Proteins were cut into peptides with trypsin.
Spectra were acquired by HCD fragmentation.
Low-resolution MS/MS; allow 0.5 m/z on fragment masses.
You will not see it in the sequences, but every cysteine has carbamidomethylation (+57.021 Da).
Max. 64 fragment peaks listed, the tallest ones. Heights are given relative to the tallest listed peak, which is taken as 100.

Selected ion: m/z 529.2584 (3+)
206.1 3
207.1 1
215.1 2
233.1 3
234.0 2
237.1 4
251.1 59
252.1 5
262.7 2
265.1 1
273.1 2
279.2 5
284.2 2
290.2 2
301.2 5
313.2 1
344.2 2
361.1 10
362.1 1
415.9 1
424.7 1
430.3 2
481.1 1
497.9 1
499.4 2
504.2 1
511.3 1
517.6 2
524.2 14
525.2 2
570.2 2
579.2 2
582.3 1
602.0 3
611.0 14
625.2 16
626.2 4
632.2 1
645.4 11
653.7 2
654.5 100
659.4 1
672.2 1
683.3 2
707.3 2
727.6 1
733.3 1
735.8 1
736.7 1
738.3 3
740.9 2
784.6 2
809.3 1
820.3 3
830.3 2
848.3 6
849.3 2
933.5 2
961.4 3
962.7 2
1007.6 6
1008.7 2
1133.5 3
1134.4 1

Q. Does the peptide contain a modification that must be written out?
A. No reportable modification.

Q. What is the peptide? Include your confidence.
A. {"DYSGRPTALTYADR": "99%"}

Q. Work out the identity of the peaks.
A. 654.5 (y12++), 251.1 (a2), 625.2 (y5), 611.0 (y11++), 524.2 (y4), 645.4 (y12-H2O++), 361.1 (y3), 848.3 (b8), 1007.6 (y9), 279.2 (b2), 626.2 (y5 iso1), 961.4 (b9), 738.3 (y6), 849.3 (b8 iso1), 273.1 (y2-NH3), 525.2 (y4 iso1), 1008.7 (y9 iso1), 362.1 (y3 iso1)